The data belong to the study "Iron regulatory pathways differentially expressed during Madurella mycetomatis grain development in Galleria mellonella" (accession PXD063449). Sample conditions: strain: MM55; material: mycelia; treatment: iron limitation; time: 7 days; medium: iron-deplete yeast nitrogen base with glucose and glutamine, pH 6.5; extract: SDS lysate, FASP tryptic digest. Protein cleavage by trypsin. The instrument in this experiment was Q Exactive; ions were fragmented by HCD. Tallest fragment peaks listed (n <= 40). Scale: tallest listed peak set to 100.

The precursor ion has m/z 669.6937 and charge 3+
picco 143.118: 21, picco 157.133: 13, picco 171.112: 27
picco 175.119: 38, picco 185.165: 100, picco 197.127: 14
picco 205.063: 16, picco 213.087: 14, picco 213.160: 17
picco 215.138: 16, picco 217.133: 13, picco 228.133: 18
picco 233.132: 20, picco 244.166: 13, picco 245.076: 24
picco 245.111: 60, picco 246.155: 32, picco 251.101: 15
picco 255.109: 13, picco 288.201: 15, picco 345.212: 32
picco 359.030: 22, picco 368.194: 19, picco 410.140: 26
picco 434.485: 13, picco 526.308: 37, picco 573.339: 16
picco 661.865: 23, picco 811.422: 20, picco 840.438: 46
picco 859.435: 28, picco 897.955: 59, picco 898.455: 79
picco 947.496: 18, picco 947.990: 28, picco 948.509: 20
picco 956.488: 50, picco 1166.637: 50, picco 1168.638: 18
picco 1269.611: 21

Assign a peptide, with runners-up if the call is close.
IVDELDRPLPGFETHLR 99%

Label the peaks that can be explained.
[(175.12, "y1"), (185.17, "a2"), (213.16, "b2"), (245.08, "int DE"), (288.20, "y2"), (526.31, "y4"), (661.87, "y11^2"), (840.44, "y14^2"), (859.44, "y7"), (897.96, "y15^2"), (898.46, "y15^2+i"), (947.50, "y16^2"), (947.99, "y16^2+i"), (956.49, "y8"), (1166.64, "y10")]

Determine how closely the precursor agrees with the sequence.
Error +0.4 ppm vs. calculated m/z 669.6935.

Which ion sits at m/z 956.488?
For m/z 956.488, the assignment is y8: the last 8 residues (PGFETHLR), charge 1+.

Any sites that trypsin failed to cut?
Missed sites: 0.